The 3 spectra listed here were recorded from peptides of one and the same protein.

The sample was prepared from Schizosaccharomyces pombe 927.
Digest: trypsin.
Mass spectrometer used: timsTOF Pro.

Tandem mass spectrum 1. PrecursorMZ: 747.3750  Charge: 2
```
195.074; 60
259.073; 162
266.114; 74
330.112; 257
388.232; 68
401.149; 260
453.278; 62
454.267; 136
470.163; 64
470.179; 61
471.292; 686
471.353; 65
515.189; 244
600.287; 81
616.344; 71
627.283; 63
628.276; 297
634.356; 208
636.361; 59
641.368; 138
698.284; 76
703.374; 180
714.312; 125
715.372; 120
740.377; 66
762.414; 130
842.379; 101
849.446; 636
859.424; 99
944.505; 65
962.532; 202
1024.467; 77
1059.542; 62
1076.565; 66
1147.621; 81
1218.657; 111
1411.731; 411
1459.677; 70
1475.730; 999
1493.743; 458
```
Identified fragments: 471.292: y4, 849.446: y7, 1493.743: p, 628.276: b6-NH3, 401.149: b4-NH3, 330.112: b3-NH3, 515.189: b5-NH3, 634.356: y5, 962.532: y8, 259.073: b2-NH3, 454.267: y4-NH3, 762.414: y6, 715.372: p-CH4SO++, 1218.657: y11, 842.379: b8-H2O, 1147.621: y10, 1076.565: y9, 627.283: b6-H2O, 453.278: y4-H2O, 1059.542: y9-NH3
Plausible peptides:
#1 QM[Oxidation]AANISQYPNLK (99%)

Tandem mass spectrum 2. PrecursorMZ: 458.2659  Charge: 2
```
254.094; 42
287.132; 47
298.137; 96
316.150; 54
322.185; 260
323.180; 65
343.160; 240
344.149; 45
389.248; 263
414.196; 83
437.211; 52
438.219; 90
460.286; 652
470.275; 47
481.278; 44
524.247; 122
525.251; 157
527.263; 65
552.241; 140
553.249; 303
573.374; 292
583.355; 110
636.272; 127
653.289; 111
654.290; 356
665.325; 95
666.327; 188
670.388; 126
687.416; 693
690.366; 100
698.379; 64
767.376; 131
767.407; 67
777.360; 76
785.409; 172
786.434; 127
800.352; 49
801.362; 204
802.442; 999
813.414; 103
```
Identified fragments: 802.442: y7, 687.416: y6, 460.286: y4, 573.374: y5, 389.248: y3, 343.160: b3, 785.409: y7-NH3, 670.388: y6-NH3, 414.196: internal-DNIA
Plausible peptides:
#1 IDNIAITR (99%)

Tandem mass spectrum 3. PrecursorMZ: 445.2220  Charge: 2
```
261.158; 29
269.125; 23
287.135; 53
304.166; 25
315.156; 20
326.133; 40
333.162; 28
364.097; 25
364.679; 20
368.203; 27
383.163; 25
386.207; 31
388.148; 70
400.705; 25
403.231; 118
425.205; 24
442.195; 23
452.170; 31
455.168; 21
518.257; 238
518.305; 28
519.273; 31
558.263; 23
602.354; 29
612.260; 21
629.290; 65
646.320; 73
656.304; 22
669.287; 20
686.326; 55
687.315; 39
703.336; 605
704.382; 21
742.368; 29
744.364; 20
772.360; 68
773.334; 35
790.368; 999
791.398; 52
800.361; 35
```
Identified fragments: 790.368: y7, 703.336: y6, 518.257: y4, 403.231: y3, 646.320: y5, 388.148: internal-SGQD, 772.360: y7-H2O, 629.290: y5-NH3, 287.135: y2-NH3, 773.334: y7-NH3, 386.207: y3-NH3, 304.166: y2
Plausible peptides:
#1 VSGQDVER (99%)

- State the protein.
  2-oxoglutarate dehydrogenase, mitochondrial (kgd1, O74378).

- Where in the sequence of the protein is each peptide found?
  VSGQDVER (666-673), IDNIAITR (912-919), QMAANISQYPNLK (930-942).

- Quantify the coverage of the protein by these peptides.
  3% of the sequence (29 out of 1009 residues).